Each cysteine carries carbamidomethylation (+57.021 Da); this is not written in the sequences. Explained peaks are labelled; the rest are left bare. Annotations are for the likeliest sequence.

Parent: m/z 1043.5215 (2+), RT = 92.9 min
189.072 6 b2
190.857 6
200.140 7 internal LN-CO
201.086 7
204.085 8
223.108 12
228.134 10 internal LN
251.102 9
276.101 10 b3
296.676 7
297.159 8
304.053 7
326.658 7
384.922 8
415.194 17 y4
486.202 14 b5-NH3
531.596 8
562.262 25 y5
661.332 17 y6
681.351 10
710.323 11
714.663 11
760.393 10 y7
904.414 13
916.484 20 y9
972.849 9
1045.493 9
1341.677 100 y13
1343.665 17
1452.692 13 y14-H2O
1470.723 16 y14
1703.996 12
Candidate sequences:
1. GMSLNLEPDNVGVVVFGND(-18.01)K, probability 40%
Observed mass: 2085.028 Da

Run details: Organism of origin: Mus musculus. Sample details: material: brain tryptic digest; dose: 100 ng peptide injected. The proteins were cleaved with trypsin. Note that the data were acquired on Q Exactive with HCD fragmentation.